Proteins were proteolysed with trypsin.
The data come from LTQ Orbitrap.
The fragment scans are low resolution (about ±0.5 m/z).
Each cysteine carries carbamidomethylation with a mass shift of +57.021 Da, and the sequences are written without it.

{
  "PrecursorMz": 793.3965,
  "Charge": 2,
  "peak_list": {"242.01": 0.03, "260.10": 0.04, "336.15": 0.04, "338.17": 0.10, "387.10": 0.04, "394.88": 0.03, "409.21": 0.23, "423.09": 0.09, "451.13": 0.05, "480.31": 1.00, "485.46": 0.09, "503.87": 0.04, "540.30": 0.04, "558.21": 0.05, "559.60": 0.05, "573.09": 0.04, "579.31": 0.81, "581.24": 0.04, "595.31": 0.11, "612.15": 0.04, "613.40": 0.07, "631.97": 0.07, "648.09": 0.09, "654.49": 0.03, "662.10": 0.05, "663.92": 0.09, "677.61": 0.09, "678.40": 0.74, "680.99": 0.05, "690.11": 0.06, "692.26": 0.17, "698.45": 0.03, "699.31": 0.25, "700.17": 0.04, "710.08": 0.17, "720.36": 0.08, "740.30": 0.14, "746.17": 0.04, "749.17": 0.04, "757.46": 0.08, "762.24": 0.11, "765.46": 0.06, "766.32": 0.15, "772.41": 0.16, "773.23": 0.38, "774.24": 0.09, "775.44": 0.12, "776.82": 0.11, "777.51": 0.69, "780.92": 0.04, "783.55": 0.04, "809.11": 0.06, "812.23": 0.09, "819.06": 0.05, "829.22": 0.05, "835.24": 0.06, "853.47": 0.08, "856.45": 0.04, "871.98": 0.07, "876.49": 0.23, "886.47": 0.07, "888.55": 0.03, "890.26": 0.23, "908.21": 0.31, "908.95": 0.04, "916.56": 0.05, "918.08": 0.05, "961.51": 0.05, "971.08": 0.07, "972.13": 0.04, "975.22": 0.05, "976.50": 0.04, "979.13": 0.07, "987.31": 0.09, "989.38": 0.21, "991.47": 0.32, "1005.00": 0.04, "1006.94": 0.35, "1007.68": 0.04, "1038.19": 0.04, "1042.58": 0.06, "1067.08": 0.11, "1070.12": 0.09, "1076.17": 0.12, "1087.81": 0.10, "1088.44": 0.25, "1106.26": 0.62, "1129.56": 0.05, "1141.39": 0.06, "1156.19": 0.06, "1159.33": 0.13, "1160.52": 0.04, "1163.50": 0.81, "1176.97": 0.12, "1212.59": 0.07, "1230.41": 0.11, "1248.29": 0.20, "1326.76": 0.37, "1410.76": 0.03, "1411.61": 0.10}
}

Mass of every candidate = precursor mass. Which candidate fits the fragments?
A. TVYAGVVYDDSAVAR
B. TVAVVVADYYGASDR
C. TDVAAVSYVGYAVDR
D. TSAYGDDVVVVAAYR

Option D: TSAYGDDVVVVAAYR.

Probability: 99%
Fragment ions: 480.31 y4 or b5 | 1163.50 y11 | 579.31 y5 | 678.40 y6 | 777.51 y7 | 1106.26 y10 or b11 | 1326.76 y12 | 991.47 y9 | 908.21 b9 | 1088.44 b11-H2O or y10-H2O | 699.31 y13^2 | 890.26 b9-H2O | 409.21 y3 | 876.49 y8 | 989.38 b10-H2O | 710.08 b7 | 692.26 b7-H2O | 595.31 b6 | 1230.41 b13-H2O | 338.17 y2 | 1411.61 b14 | 423.09 b4 | 663.92 y12^2 | 260.10 b3 | 242.01 b3-H2O